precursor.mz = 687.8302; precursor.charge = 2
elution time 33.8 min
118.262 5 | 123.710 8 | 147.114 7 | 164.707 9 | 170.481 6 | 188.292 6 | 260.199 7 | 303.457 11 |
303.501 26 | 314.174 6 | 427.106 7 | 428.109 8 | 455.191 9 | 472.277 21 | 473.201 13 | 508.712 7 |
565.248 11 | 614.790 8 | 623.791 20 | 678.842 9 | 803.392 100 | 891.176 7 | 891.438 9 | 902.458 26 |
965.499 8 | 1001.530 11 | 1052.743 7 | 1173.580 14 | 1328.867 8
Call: SNGDVVPEEVSSR 90%
PTMs: none | Chemical formula: C55H91N17O24 | Bonds covered: 4 of 12 | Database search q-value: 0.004 | Measured neutral mass: 1373.646 Da
Peak labels: 803.392 (y7), 902.458 (y8), 1173.580 (y11), 473.201 (b5), 1001.530 (y9), 455.191 (b5-H2O), 314.174 (internal DVV)

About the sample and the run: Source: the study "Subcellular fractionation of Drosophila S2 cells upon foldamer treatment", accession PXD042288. Material from Drosophila melanogaster was analysed. Sample conditions: material: cultured cells; medium: Schneider's Drosophila medium; time: 48 h. Proteins were proteolysed with trypsin. Instrument and fragmentation method: Q Exactive HF, HCD.